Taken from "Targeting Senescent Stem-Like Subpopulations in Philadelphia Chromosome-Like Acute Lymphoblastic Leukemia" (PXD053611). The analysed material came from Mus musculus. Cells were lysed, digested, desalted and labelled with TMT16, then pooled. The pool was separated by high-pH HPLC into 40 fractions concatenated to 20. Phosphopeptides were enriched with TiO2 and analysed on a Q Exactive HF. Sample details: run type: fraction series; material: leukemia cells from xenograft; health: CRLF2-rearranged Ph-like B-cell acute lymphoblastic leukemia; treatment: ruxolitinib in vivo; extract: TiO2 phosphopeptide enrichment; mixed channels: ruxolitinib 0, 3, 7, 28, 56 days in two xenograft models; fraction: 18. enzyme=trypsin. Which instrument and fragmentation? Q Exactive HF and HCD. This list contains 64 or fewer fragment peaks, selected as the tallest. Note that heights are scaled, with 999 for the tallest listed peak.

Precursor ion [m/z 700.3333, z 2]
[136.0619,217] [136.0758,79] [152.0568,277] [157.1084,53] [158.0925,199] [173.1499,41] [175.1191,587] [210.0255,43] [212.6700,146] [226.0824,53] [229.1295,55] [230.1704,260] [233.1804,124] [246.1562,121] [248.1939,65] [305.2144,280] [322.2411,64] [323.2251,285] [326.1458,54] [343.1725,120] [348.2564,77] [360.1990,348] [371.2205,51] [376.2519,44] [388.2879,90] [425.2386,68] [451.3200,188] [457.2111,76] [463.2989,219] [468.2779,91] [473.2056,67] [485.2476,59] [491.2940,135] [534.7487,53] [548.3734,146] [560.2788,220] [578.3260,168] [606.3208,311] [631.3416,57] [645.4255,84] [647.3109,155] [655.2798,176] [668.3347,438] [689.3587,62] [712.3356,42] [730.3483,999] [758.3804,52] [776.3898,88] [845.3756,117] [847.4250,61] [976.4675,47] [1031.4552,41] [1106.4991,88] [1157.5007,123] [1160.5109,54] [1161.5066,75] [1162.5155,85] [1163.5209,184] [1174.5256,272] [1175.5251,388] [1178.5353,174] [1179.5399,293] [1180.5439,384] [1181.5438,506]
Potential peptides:
- [TMTpro]-WDM[Oxidation]SAENAR (0.99)
PTMs: a TMTpro tag on the N-terminus and oxidation on M3
Precursor mass error: -0.1 ppm
Cleavages seen: 7 of 8
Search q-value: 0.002
Annotation:
- 730.3483: y7-CH4SO
- 175.1191: y1
- 668.3347: precursor-CH4SO 2+
- 360.1990: y3
- 606.3208: b2
- 305.2144: intact tag
- 560.2788: y5
- 463.2989: a1
- 158.0925: y1-NH3
- 578.3260: a2
- 647.3109: y6
- 491.2940: b1
- 246.1562: y2
- 343.1725: y3-NH3
- 845.3756: y8-CH4SO
- 776.3898: b4-CH4SO
- 689.3587: b3-CH4SO
- 847.4250: b5-CH4SO
- 229.1295: y2-NH3
- 157.1084: y1-H2O
- 976.4675: b6-CH4SO